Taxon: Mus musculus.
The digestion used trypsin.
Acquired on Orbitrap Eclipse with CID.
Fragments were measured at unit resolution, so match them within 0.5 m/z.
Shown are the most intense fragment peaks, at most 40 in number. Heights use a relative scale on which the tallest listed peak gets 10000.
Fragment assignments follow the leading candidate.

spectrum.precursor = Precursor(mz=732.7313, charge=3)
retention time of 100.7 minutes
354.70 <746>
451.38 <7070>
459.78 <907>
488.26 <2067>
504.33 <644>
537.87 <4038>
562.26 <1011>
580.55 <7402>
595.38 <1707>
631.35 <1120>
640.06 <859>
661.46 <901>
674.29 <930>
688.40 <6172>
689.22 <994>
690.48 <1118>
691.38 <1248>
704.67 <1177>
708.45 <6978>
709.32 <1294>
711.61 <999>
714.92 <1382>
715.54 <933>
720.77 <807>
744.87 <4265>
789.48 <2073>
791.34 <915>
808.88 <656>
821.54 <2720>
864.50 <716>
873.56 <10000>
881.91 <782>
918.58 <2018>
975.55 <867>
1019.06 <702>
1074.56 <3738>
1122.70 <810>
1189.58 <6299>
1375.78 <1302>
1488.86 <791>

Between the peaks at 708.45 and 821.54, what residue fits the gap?
A gap of 113.09 fits leucine or isoleucine (L/I), residue mass 113.08.

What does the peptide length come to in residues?
14 amino acid residues.

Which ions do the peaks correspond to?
{"451.38": "y1+", "580.55": "y2+", "708.45": "y3+", "354.70": "y3++", "821.54": "y4+", "504.33": "y5++", "1122.70": "y6+", "640.06": "y8++", "704.67": "y9++", "661.46": "b4+", "789.48": "b5+", "918.58": "b6+", "459.78": "b6++", "975.55": "b7+", "488.26": "b7++", "1074.56": "b8+", "537.87": "b8++", "1189.58": "b9+", "595.38": "b9++", "1375.78": "b10+", "688.40": "b10++", "1488.86": "b11+", "744.87": "b11++", "808.88": "b12++", "873.56": "b13++", "690.48": "y3-H2O+", "691.38": "y3-NH3+", "864.50": "b13-H2O++", "562.26": "y2-H2O+ or y6++", "631.35": "y8-NH3++ or y8-H2O++", "709.32": "y3+ 13C"}

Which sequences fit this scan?
(tmtpro)-GEGLQEGVDWLQEK(tmtpro) [0.99]

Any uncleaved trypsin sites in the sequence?
Zero.